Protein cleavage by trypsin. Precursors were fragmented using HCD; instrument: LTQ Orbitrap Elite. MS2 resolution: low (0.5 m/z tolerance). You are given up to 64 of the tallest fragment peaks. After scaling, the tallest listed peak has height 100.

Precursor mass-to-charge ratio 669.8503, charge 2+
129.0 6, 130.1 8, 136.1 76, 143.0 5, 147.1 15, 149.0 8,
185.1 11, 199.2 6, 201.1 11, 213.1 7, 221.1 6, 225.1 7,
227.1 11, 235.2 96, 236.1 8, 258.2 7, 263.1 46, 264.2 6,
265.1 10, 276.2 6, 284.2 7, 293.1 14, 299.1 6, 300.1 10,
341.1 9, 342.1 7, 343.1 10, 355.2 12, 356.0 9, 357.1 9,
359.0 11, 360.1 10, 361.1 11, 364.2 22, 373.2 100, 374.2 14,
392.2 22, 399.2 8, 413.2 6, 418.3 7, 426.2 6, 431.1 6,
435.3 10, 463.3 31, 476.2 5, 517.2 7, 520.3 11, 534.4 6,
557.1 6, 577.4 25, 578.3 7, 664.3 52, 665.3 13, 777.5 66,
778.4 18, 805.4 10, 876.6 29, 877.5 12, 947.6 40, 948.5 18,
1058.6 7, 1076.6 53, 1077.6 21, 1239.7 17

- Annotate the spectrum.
  147.1 y1 +K, 276.2 y2 +E, 373.2 y3 +P, 520.3 y4 +F, 577.4 y5 +G, 664.3 y6 +S, 777.5 y7 +I, 876.6 y8 +V, 947.6 y9 +A, 1076.6 y10 +E, 1239.7 y11 +Y, 263.1 b2 +VY, 392.2 b3 +E, 463.3 b4 +A, 130.1 y1-NH3, 258.2 y2-H2O, 355.2 y3-H2O, 1058.6 y10-H2O, 235.2 a2, 364.2 a3, 435.3 a4, 534.4 a5, 136.1 immonium Y, 578.3 y5+i, 665.3 y6+i, 778.4 y7+i, 877.5 y8+i, 1077.6 y10+i

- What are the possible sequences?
  VYEAVISGFPEK
Posterior probability: 0.99
Other possibilities: -

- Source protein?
  Pseudouridine synthase (Ccel_1743, B8I2V1, Ruminiclostridium cellulolyticum), residues 134 to 145.

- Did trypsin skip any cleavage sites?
  Count: 0.

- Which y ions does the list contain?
  y1, y2, y3, y4, y5, y6, y7, y8, y9, y10 and y11.